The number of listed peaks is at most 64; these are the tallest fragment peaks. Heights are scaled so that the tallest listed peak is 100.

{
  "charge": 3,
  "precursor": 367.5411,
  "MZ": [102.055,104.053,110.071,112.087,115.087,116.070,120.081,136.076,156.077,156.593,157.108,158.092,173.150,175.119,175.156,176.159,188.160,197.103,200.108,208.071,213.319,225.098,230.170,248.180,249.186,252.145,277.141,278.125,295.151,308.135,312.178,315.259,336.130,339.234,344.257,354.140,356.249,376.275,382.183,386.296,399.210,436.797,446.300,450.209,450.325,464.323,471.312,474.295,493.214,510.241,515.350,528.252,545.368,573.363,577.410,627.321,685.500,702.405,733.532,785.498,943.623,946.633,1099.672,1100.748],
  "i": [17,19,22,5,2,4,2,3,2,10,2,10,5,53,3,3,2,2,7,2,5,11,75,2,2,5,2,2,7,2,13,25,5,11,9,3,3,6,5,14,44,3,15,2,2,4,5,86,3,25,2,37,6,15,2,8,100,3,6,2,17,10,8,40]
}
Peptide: [TMT6plex]-LMVESHR
Est. probability: 95%
Modified residues: a TMT 6/10/11-plex tag on the N-terminus; Elemental formula: C44[13C]4H82N13[15N]O13S; Theoretical neutral mass: 1099.6011 Da; Precursor error: +0.3 ppm; Intensity explained: 64%; Backbone bonds with an ion: 5 of 6; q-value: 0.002; Protein: Galactokinase (GALK1, P51570); Species: Homo sapiens; Measured neutral mass: 1099.601 Da; Stretches of unproven order: L1-M2
Annotated peaks: y1 = 175.12, y2 = 312.18, y2(2+) = 156.59, y3 = 399.21, y3(2+) = 200.11, y4 = 528.25, y5 = 627.32, b2 = 474.30, b3 = 573.36, b4 = 702.41, y1-18 = 157.11, y1-17 = 158.09, y2-17 = 295.15, y3-17 = 382.18, y4-18 = 510.24, a1 = 315.26, a2 = 446.30, a3 = 545.37, int(SH-28) = 197.10, int(SH) = 225.10, int(ESH-18) = 336.13, int(ESH) = 354.14, imm E = 102.06, imm M = 104.05, imm H = 110.07, imm R-17 = 112.09, whole tag = 230.17

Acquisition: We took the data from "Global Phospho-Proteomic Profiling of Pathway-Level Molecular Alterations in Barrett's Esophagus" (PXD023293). The sample analysed here came from Homo sapiens. The proteins underwent trypsin digestion. The measurements were made on Q Exactive HF-X. Peaks come from MaxQuant's processed lists, in which most multiply charged fragments are given as 1+.